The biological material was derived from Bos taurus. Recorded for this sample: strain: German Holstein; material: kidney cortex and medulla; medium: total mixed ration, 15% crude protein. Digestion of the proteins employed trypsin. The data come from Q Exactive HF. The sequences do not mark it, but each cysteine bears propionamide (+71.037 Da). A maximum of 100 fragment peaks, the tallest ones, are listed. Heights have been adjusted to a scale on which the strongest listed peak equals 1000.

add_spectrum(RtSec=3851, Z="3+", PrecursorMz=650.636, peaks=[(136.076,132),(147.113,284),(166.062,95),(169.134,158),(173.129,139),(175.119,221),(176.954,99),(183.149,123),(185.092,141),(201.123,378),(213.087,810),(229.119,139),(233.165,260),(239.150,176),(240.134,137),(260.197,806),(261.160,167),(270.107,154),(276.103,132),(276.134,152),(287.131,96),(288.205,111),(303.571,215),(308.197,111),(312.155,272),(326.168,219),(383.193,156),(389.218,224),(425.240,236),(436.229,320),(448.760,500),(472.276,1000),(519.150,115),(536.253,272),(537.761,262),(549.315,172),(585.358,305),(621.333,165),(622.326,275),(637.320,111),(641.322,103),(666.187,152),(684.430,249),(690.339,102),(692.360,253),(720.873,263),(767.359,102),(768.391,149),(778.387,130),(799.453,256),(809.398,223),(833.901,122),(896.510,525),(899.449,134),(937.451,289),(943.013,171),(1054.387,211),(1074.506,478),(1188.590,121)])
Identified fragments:
y1: 147.113
y2: 260.197
y4: 472.276
y5: 585.358
y6: 684.430
y7: 799.453
y8: 896.510
y8^2+: 448.760
b2: 261.160
b3: 389.218
b4: 536.253
b8: 1054.387
a2: 233.165
internal PDV: 312.155
internal LPD: 326.168
internal PDVL: 425.240
internal CNDD: 519.150
internal PDVLPD: 637.320
Match: FLQM(ox)CNDDPDVLPDLK, probability 0.99
Modifications: oxidation on M4; Elemental formula: C84H132N20O29S2; Share of listed intensity explained: 43%; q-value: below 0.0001; Observed mass: 1948.886 Da